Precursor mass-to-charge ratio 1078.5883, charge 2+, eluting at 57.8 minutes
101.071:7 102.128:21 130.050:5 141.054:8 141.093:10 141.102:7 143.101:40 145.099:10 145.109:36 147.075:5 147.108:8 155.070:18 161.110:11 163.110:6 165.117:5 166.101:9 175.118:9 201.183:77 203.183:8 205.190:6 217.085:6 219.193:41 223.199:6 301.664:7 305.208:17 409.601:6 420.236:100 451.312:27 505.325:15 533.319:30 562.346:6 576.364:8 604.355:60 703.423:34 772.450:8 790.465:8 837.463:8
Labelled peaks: y1+ +K(itraq8) = 451.312; y4+ +EEQ = 837.463; b1+ +(itraq8)-D = 420.236; b2+ +L = 533.319; b3+ +A = 604.355; b4+ +V = 703.423; y2-NH3+ = 562.346; b5-H2O+ = 772.450; a2+ = 505.325; a3+ = 576.364; Q immonium = 101.071; whole tag = 305.208
Candidates:
1) (itraq8)-DLAVSLGMLDEEQK(itraq8)	firm
Modified residues: an iTRAQ 8-plex tag on the N-terminus and an iTRAQ 8-plex tag on K14 | Calculated mass: 2155.1656 Da | Precursor error: -1.6 ppm | Backbone bonds with an ion: 6 of 13 | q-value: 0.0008

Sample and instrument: Sample: Drosophila melanogaster. The sample: material: male reproductive system (testis, accessory gland, ejaculatory duct, ejaculatory bulb); extract: TiO2 phosphopeptide enrichment; mixed conditions: Wolbachia wMel-infected and uninfected males, 3 replicates each. Cleavage enzyme: trypsin. Precursors were fragmented using HCD; instrument: Q Exactive HF.